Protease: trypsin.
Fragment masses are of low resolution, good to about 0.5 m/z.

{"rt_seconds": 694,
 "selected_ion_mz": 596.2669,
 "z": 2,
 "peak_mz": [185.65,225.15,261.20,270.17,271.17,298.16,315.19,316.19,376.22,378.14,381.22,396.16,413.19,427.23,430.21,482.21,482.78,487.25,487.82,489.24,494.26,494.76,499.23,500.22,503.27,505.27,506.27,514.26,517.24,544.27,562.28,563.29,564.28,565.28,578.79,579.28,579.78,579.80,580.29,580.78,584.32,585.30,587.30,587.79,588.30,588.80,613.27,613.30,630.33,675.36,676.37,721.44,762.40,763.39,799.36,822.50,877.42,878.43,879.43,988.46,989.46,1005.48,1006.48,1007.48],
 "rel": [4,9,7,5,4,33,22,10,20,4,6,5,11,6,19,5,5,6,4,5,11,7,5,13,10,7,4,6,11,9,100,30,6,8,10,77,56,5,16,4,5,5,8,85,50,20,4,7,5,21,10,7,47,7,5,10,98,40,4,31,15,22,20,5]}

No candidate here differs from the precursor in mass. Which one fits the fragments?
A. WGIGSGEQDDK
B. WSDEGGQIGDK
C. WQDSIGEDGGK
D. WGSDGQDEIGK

Answer: C (WQDSIGEDGGK). Matched b and y ions per candidate: 3 for A, 2 for B, 15 for C and 3 for D.

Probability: 99%
Peaks accounted for:
  562.28 y6
  877.42 y9
  762.40 y8
  878.43 y9 M+1
  298.16 b2-NH3
  988.46 b9
  563.29 y6 M+1
  1005.48 y10
  315.19 b2
  675.36 y7
  376.22 y4
  430.21 b3
  989.46 b9 M+1
  500.22 b4-NH3
  494.26 y10-H2O++
  413.19 b3-NH3
  517.24 b4
  503.27 y10++
  676.37 y7 M+1
  544.27 y6-H2O
  587.30 precursor-H2O++
  763.39 y8 M+1
  613.30 b5-NH3
  505.27 y5
  261.20 y3
  487.25 y5-H2O
  630.33 b5
  799.36 b7-NH3
  489.24 a4
  499.23 b4-H2O